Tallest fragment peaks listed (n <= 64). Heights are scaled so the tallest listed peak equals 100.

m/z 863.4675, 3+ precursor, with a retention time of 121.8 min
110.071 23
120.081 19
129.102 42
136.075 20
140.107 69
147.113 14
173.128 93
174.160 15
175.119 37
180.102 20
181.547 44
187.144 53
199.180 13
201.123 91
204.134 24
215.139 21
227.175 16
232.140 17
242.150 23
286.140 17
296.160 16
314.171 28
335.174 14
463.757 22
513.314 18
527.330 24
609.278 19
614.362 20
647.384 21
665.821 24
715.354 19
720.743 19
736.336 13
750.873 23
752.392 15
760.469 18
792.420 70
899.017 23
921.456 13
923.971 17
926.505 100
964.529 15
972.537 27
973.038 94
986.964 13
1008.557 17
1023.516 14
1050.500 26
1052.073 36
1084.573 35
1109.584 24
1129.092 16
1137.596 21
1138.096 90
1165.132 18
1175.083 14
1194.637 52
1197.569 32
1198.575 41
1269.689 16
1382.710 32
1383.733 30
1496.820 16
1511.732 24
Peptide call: SLLGDSAPTLHLNK[Carbamidomethyl]GTPSQSPVVGR
Reliability: 75%
Other contenders: other (prob. 25%)
What each peak is: immonium H 110.07 | a2 173.13 | y1 175.12 | internal TL-CO 187.14 | internal LL-CO 199.18 | b2 201.12 | internal TL 215.14 | internal LL 227.18 | y2 232.14 | internal LGD 286.14 | y9++ 463.76 | y5 527.33 | y6 614.36 | y9 926.51 | y18-NH3++ 964.53 | y18++ 973.04 | y19++ 1008.56 | y20++ 1052.07 | y11 1084.57 | y21++ 1109.58 | y22-H2O++ 1129.09 | y22++ 1138.10 | y23++ 1194.64 | y12 1269.69 | y13 1383.73 | y14 1496.82

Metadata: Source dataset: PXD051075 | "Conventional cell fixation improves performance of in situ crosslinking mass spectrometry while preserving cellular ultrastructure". Species in the dataset: Escherichia coli and Homo sapiens. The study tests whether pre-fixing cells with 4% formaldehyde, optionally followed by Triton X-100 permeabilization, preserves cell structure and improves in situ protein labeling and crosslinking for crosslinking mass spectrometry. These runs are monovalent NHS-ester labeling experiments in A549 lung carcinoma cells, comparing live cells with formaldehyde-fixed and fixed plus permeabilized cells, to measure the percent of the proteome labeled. Sample conditions: strain: A549; material: cells; treatment: 4% formaldehyde fixation; dose: 1 mM labeling reagent; time: 30 min labeling; medium: Ham's F-12K with 10% FBS. Protein cleavage by trypsin. Instrument = Orbitrap Eclipse; fragmentation = HCD.